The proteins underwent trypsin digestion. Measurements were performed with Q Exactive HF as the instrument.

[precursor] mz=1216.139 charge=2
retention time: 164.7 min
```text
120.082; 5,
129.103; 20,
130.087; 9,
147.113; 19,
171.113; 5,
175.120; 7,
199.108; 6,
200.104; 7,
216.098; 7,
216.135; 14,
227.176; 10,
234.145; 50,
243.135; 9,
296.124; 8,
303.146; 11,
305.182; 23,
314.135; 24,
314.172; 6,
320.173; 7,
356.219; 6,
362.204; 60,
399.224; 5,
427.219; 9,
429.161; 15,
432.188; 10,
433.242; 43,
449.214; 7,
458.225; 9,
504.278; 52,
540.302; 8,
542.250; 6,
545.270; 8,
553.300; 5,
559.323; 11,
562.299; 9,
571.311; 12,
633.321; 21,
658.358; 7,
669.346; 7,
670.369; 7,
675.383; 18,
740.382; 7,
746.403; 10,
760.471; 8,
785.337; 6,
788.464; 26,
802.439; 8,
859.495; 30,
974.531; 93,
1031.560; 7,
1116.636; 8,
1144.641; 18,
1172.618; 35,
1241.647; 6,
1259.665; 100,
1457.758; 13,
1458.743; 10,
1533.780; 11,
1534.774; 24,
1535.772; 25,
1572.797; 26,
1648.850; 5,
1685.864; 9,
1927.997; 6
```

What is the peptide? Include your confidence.
YRELLIADGIDPTDLLEAAGASK
Chance of being right: 99%

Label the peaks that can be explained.
147.113 [y1] | 234.145 [y2] | 305.182 [y3] | 362.204 [y4] | 433.242 [y5] | 504.278 [y6] | 633.321 [y7] | 746.403 [y8] | 1172.618 [y12] | 320.173 [b2] | 449.214 [b3] | 562.299 [b4] | 675.383 [b5] | 788.464 [b6] | 859.495 [b7] | 974.531 [b8] | 1031.560 [b9] | 1144.641 [b10] | 1259.665 [b11] | 1457.758 [b13] | 1572.797 [b14] | 1685.864 [b15] | 1927.997 [b17] | 129.103 [y1-H2O] | 130.087 [y1-NH3] | 216.135 [y2-H2O] | 303.146 [b2-NH3] | 432.188 [b3-NH3] | 545.270 [b4-NH3] | 658.358 [b5-NH3] | 1241.647 [b11-H2O] | 760.471 [a6] | 1116.636 [a10] | 171.113 [int GI] | 199.108 [int PT] | 200.104 [int AAG] | 216.098 [int GAS] | 227.176 [int LL] | 243.135 [int EL] | 296.124 [int DPT-H2O] | 314.135 [int DPT] | 314.172 [int LEA] | 356.219 [int ELL] | 427.219 [int IDPT] | 429.161 [int DPTD] | 540.302 [int PTDLL] | 669.346 [int PTDLLE]

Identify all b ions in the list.
b2, b3, b4, b5, b6, b7, b8, b9, b10, b11, b13, b14, b15 and b17.

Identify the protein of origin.
DNA-binding protein (hns, B4EXS1, Proteus mirabilis), residues 61 to 83.

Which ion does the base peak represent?
m/z 1259.665 is identified as b11, representing the first 11 residues (YRELLIADGID), charge 1+.